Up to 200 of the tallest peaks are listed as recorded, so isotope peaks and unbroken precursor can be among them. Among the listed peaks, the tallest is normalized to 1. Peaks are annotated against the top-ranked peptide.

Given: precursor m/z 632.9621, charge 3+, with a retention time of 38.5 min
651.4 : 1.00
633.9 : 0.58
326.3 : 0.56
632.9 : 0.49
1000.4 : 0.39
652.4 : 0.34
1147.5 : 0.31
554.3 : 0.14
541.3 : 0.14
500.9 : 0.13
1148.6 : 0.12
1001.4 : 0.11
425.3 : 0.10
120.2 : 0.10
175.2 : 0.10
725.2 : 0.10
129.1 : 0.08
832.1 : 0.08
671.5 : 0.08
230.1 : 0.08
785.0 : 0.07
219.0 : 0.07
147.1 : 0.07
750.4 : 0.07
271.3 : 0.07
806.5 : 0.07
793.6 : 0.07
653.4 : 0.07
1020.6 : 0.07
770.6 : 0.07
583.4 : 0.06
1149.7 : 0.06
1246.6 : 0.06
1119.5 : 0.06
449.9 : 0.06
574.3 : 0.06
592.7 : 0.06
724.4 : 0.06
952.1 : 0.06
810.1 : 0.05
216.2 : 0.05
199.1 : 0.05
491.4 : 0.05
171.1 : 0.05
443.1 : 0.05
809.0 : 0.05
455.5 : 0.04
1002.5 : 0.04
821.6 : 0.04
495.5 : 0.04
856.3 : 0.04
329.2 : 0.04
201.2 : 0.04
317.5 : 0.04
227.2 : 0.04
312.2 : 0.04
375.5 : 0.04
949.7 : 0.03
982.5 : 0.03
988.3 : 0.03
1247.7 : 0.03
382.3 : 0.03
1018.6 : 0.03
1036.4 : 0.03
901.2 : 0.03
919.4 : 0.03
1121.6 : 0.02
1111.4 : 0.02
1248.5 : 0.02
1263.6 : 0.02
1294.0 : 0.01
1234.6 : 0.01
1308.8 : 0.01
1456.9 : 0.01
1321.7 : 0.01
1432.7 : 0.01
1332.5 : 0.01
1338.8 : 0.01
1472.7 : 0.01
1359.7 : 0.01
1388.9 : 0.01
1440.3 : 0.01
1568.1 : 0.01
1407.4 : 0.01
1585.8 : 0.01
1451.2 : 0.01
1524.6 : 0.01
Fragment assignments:
175.2: y1
312.2: y2
425.3: y3
554.3: y4
651.4: y5
326.3: y5(2+)
750.4: y6
1000.4: b9
500.9: b9(2+)
1147.5: b10
574.3: b10(2+)
1246.6: b11
1585.8: b14
793.6: b14(2+)
982.5: b9-H2O
147.1: a2
120.2: imm(F)
652.4: y5+i
1001.4: b9+i
1148.6: b10+i
1247.7: b11+i
Best hit: SSIHSEEDDFVPELHR (confidence 0.99)
Theoretical neutral mass: 1895.8650 Da
Share of listed intensity explained: 51%
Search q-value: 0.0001
Protein's organism: Mus musculus
Order taken from the database: S1-D9

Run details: The sample was prepared from Mus musculus. Experimental condition: strain: Swiss; material: brain synaptic membrane fraction; time: postnatal day 15; extract: immunoprecipitation, on-bead tryptic digest. Protein digestion was performed with trypsin. Acquired on Orbitrap Fusion Lumos with HCD. Low-resolution MS/MS; allow 0.5 m/z on fragment masses.